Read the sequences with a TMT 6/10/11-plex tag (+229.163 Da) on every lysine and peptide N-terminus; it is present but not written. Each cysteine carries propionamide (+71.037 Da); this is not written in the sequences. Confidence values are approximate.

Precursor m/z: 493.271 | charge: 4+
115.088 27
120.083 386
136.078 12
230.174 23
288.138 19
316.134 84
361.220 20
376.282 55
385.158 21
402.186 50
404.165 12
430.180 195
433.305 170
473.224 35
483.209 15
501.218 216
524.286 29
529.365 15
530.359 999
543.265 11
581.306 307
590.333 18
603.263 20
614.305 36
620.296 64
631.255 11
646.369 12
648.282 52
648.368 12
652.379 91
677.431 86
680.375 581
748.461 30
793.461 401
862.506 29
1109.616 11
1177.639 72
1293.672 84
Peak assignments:
immonium F: 120.08
immonium Y: 136.08
tag ion: 230.17
int. PW[Dioxidation]-CO: 288.14
int. PW[Dioxidation]: 316.13
b1: 361.22
y1: 376.28
int. W[Dioxidation]NA: 404.17
int. PW[Dioxidation]N: 430.18
y2: 433.31
int. PW[Dioxidation]NA: 501.22
b2: 524.29
y3: 530.36
int. LPW[Dioxidation]N: 543.27
b3: 581.31
a4: 652.38
y4: 677.43
b4: 680.38
y5: 748.46
b5: 793.46
y6: 862.51
y8: 1177.64
b9: 1293.67
Putative peptide: MYGVLPW[Dioxidation]NAFPGK - fairly confident
PTMs: dioxidation on W7; Calculated mass: 1969.0537 Da; Matched intensity: 91%; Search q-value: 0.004; Protein match: Myelin proteolipid protein (Plp1, P60202); Location: 206-218

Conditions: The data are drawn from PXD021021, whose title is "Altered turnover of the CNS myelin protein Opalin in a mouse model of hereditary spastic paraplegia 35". Organism: Mus musculus. Myelin purified from brain by sucrose gradient; acetone precipitation, DTT reduction, acrylamide alkylation, trypsin digestion, TMTsixplex labelling, OFFGEL fractionation (12 fractions), StageTip desalting; Easy-nLC C18 60 min gradient, Orbitrap Velos HCD top10. The sample: material: brain myelin; mixed conditions: wild type and FA2H knockout at 6, 13 and 17 months. The peptides come from proteins digested with trypsin. Spectra from LTQ Orbitrap Velos. These are deconvoluted peaks, so an ion of higher charge, the precursor included, can appear at its 1+ m/z.